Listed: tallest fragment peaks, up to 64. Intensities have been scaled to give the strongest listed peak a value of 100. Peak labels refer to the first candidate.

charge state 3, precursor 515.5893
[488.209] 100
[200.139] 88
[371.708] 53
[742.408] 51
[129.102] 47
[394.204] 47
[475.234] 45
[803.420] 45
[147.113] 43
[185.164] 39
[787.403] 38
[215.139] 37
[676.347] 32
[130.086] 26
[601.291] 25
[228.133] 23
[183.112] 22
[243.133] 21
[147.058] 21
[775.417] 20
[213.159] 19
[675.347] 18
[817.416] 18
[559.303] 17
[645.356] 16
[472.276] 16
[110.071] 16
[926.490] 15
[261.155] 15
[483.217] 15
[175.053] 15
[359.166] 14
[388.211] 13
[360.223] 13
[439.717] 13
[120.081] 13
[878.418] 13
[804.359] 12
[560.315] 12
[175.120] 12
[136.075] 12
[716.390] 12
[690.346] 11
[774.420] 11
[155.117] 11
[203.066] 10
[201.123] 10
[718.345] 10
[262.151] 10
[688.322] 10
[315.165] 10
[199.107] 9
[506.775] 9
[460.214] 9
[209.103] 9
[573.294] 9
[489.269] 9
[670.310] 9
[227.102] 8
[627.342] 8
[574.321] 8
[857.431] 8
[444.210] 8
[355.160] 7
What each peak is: y(1) +K (147.113), y(5) (645.356), y(6) +P (742.408), y(6)++ (371.708), y(7) +D (857.431), b(3) +RSD (359.166), b(4) +E (488.209), b(5) +I (601.291), b(6) +S (688.322), y(1)-H2O (129.102), y(1)-NH3 (130.086), y(5)-H2O (627.342), b(6)-H2O (670.310), a(4) (460.214), a(5) (573.294), int(PEQ) (355.160), int(PEQQ) (483.217)
ID: RSDEISDPEQQIK (99%)
Formula: C63H105N19O26
Monoisotopic mass: 1543.7478 Da
Precursor mass error: -1.1 ppm
Matched intensity: 34%
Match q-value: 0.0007

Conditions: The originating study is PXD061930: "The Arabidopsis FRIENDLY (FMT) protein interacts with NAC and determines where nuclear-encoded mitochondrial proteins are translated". The sample was prepared from Arabidopsis thaliana. Sample conditions: material: seedlings; time: 8 days growth, 6 h biotin labelling; medium: liquid medium; extract: streptavidin-purified biotinylated proteins, on-bead trypsin digest. The proteins underwent trypsin digestion. Spectrometer: Q Exactive Plus.